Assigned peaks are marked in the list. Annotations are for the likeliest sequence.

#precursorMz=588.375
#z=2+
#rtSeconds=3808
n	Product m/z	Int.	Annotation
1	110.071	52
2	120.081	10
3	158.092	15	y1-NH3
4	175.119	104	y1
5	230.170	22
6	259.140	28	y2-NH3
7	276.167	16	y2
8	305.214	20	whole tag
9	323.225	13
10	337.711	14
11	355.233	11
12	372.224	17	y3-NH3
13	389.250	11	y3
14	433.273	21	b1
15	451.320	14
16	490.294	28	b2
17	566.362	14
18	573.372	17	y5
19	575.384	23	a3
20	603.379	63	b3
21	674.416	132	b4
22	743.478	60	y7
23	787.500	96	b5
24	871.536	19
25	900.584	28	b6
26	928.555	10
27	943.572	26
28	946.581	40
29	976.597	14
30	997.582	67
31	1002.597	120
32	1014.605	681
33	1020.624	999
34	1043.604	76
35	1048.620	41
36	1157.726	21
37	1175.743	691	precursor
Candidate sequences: {"(tmtpro)-QGIALLTR": 0.99}
Modified residues: a TMTpro tag on the N-terminus; Cleavages seen: 7 of 7; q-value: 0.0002; From protein: Sorting nexin-30 (Snx30, A0A0G2JUF2); Position in protein: 214-221; Stretches of unproven order: none

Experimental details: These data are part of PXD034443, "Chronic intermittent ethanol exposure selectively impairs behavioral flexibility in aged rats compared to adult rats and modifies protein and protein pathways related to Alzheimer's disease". Taxon: Rattus norvegicus. Sample conditions: material: hippocampus; time: young adult (8 weeks old at start); tmt mix: ethanol gavage and water gavage rats; fraction: 12. The digestion used trypsin. For these measurements the instrument was Q Exactive HF.